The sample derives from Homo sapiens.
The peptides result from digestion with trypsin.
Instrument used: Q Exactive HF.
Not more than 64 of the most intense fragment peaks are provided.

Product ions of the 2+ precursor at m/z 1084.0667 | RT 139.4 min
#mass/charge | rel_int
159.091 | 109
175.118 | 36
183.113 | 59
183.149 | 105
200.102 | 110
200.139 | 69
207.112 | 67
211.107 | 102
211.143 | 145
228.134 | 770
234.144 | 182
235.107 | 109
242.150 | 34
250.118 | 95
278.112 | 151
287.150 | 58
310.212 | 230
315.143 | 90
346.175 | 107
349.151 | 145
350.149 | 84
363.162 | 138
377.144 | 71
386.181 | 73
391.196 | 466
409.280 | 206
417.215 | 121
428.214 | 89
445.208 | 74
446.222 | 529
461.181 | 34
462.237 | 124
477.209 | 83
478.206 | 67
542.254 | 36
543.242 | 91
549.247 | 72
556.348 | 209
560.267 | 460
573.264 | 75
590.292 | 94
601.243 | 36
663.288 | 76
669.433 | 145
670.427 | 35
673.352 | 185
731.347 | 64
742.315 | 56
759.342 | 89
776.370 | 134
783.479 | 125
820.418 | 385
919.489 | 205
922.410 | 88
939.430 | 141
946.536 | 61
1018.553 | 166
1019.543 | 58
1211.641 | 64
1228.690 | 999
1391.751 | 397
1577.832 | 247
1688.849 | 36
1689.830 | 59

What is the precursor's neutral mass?
It comes to 2166.119 Da, via (m/z − 1.00728) × 2.

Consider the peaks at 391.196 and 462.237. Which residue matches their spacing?
Difference 71.041, in line with alanine (A) (residue mass 71.037).

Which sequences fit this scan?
{"LNYAQWYPIVVFLNPDSK": 0.99}

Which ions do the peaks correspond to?
m/z 1228.690: y_11
m/z 228.134: b_2
m/z 446.222: y_4
m/z 391.196: b_3
m/z 560.267: y_5
m/z 1391.751: y_12
m/z 820.418: y_7
m/z 1577.832: y_13
m/z 310.212: int. PIV
m/z 556.348: int. PIVVF
m/z 409.280: int. PIVV
m/z 919.489: y_8
m/z 673.352: y_6
m/z 234.144: y_2
m/z 1018.553: y_9
m/z 278.112: int. NY
m/z 211.143: int. PI
m/z 349.151: int. NYA
m/z 669.433: int. PIVVFL
m/z 939.430: b_7
m/z 776.370: b_6
m/z 462.237: b_4
m/z 200.102: int. AQ
m/z 235.107: int. YA
m/z 159.091: imm W
m/z 183.149: int. PI-CO
m/z 211.107: b_2-NH3
m/z 250.118: int. NY-CO
m/z 590.292: b_5
m/z 543.242: y_5-NH3
m/z 315.143: int. QW
m/z 759.342: b_6-NH3
m/z 428.214: y_4-H2O
m/z 922.410: b_7-NH3
m/z 350.149: int. WY
m/z 477.209: int. NYAQ
m/z 573.264: b_5-NH3
m/z 445.208: b_4-NH3
m/z 386.181: int. AQW
m/z 549.247: int. YAQW
m/z 200.139: a_2
m/z 478.206: int. QWY
m/z 207.112: int. YA-CO
m/z 287.150: int. QW-CO
m/z 542.254: y_5-H2O
m/z 1688.849: y_14-NH3